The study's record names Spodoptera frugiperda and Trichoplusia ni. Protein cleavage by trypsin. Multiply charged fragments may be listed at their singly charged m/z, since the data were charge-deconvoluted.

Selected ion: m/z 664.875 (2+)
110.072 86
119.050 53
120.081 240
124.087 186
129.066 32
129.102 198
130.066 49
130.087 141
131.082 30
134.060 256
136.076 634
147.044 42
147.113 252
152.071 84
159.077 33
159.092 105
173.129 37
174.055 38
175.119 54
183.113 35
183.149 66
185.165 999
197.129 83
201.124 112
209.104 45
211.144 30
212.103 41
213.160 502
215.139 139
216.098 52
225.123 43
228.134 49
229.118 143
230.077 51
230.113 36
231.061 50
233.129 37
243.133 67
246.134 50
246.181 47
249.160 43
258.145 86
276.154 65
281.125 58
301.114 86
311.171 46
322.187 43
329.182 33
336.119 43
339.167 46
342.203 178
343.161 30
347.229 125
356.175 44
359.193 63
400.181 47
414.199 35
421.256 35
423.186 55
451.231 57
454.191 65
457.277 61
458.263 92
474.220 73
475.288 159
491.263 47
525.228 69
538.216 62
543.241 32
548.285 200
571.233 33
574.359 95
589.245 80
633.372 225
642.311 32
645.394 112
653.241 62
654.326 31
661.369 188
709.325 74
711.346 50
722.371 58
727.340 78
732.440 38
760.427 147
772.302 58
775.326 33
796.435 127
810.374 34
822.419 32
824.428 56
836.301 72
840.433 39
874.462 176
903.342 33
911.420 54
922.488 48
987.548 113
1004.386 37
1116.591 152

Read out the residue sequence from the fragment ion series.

Precursor: m/z 664.875; charge: 2+; neutral mass: 1327.735 Da.

Take water plus a proton (19.018) as the start and read the y series from the C-terminus:
y1 147.113: +128.095 = K
y2 246.181: +99.068 = V
y3 347.229: +101.048 = T
y4 475.288: +128.059 = Q
y5 574.359: +99.071 = V
y6 645.394: +71.035 = A
y7 760.427: +115.033 = D
y8 874.462: +114.035 = N
y9 987.548: +113.086 = L/I
y10 1116.591: +129.043 = E
Remaining mass between the last y ion and MH+: 212.15 = perhaps L/I + V (order unknown)

Starting from a proton (1.007), the b series reads from the N-terminus:
b2 213.160: +212.153 = perhaps L/I + V (order unknown)
b3 342.203: +129.043 = E

From these steps alone: {212.153}ELNDAVQTVK. Any L could be I.

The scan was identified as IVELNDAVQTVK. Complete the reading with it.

- IV: calculated 212.152, observed 212.153
Whole peptide: calculated 1327.735 Da, measured 1327.735.

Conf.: 0.99
Explained peaks: 185.165 = a2, 213.160 = b2, 147.113 = y1, 129.102 = y1-H2O, 342.203 = b3, 874.462 = y8, 475.288 = y4, 1116.591 = y10, 760.427 = y7, 130.087 = y1-NH3, 347.229 = y3, 987.548 = y9, 645.394 = y6, 574.359 = y5, 458.263 = y4-NH3, 301.114 = int NDA, 457.277 = y4-H2O, 246.181 = y2, 400.181 = int NDAV, 311.171 = int VQT-H2O, 414.199 = int LNDA, 329.182 = int VQT, 343.161 = int LND